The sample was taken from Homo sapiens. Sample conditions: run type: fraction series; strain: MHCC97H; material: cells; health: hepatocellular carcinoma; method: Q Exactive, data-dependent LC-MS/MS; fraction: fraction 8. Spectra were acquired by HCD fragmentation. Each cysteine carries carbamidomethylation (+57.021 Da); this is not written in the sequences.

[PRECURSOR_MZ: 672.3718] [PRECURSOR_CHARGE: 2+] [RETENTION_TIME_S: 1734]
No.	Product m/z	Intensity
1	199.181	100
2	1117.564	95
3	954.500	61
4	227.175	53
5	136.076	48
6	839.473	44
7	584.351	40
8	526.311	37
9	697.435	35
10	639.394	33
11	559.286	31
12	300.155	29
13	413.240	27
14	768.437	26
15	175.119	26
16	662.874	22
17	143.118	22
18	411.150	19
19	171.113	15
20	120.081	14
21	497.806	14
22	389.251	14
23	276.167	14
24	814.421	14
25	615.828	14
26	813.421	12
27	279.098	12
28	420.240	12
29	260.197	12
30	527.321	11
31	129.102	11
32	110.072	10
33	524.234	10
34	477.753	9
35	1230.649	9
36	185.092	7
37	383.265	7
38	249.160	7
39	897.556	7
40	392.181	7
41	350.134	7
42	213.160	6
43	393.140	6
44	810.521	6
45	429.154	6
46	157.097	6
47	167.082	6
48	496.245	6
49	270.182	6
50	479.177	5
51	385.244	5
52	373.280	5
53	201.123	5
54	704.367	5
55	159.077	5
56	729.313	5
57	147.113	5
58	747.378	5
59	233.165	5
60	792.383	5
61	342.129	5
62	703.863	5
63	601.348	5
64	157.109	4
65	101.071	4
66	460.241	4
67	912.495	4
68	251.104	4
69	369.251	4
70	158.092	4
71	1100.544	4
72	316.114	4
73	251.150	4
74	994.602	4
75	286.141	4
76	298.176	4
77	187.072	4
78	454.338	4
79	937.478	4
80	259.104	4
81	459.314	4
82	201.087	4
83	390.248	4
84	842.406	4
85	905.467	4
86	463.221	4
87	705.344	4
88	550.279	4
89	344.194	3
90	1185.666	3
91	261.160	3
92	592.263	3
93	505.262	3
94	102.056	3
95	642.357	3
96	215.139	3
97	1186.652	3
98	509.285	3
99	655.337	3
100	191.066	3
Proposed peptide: LLYDAEIHLTR (99%)
Modifications: none
Calculated monoisotopic mass: 1342.7245 Da
Error: +3.4 ppm
Share of listed intensity explained: 58%
Species: Homo sapiens
Neutral mass: 1342.729 Da
What each peak is:
ion	m/z
a2+	199.181
y9+	1117.564
y8+	954.500
b2+	227.175
imm Y	136.076
y7+	839.473
y4+	526.311
y5+	639.394
y9++	559.286
y6+	768.437
y1+	175.119
y3+	389.251
y2+	276.167
y10++	615.828
int YD	279.098
y7++	420.240
imm H	110.072
y8++	477.753
y10+	1230.649
int LYD	392.181
int YDA	350.134
int YDAE	479.177
int DA-CO	159.077
y1-H2O+	157.109
int YD-CO	251.104
y1-NH3+	158.092
y9-NH3+	1100.544
int DAE	316.114
int IH	251.150
int DA	187.072
b8-H2O+	937.478
int AE	201.087
int LYDA	463.221
b6+	705.344
y9-H2O++	550.279
b4+	505.262
imm E	102.056
int LT	215.139
y4-NH3+	509.285